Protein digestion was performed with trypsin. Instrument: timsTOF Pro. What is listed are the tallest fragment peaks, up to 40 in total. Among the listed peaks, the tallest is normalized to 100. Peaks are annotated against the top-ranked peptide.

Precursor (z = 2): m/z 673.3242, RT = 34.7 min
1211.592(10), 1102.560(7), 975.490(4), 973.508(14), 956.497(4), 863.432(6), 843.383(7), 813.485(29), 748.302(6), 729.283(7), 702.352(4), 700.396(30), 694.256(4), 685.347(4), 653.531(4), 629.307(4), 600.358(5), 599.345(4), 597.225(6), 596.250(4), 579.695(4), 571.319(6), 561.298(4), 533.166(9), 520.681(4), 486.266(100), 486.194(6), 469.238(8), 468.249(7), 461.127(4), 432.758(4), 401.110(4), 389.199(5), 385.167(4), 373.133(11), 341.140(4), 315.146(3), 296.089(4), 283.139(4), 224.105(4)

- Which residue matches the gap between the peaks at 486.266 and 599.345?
  Gap of 113.079 observed, consistent with residue mass 113.084 for leucine or isoleucine (L/I).

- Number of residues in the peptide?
  Number of residues: 12.

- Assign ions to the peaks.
  283.139 int. PAN
373.133 b3
469.238 y5-NH3
486.266 y5
533.166 b4
599.345 y6
700.396 y7
729.283 b6-H2O
813.485 y8
956.497 y9-NH3
973.508 y9
1102.560 y10

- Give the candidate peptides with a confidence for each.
  DQEC[Carbamidomethyl]LTIPANGK (prob. 0.99)

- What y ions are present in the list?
  y5, y6, y7, y8, y9 and y10.